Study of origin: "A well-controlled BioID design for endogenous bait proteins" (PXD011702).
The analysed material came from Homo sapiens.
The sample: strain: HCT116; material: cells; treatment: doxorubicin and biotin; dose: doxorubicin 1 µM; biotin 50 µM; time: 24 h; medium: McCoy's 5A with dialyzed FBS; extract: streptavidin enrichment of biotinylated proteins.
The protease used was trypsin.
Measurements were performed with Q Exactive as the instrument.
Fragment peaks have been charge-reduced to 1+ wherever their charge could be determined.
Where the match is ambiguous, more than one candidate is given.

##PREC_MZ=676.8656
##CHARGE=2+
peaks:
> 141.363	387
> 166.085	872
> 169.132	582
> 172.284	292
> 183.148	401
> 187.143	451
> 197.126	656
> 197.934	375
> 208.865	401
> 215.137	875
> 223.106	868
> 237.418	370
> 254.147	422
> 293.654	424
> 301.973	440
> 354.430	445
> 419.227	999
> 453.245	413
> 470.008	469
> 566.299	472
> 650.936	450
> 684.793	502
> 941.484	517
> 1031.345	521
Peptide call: TLFTNPIFPVGF (0.85)
Calculated mass: 1351.7176 Da
Bonds covered: 5 of 11
Organism: Homo sapiens
Ion assignments: 166.085 (y1), 187.143 (a2), 197.126 (b2-H2O), 215.137 (b2), 223.106 (y2), 254.147 (internal PVG), 419.227 (y4), 566.299 (y5)